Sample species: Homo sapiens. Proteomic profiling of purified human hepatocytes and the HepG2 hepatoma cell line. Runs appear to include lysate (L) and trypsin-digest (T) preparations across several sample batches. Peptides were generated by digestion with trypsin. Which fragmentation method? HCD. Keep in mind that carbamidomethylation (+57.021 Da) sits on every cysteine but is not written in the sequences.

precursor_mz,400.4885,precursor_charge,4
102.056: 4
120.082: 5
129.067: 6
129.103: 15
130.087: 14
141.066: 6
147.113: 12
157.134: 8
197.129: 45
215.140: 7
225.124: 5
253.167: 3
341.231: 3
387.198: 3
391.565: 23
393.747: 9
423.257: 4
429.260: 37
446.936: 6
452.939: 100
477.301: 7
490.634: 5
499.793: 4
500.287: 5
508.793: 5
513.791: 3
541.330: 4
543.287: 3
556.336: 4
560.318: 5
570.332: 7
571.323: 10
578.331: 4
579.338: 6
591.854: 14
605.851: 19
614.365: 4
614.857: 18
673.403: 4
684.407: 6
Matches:
#1 ELALRTELIRQEK (99%)
Chemical formula: C69H123N21O22; Mass error: +6.1 ppm; Intensity explained: 60%; Protein match: Spectrin beta chain, non-erythrocytic 2 (SPTBN2, O15020); Position in protein: 410-422; Organism: Homo sapiens
Peak annotations: y1 147.113, y4 560.318, y5 673.403, y6²⁺ 393.747, y8²⁺ 508.793, y9³⁺ 391.565, y10³⁺ 429.260, y11³⁺ 452.939, y12³⁺ 490.634, b6 684.407, y1-H2O 129.103, y1-NH3 130.087, y4-NH3 543.287, y8-H2O²⁺ 499.793, y9-NH3²⁺ 578.331, b2-H2O 225.124, a1 102.056, a2 215.140, internal ALR 341.231, internal RTE 387.198, internal LRTE 500.287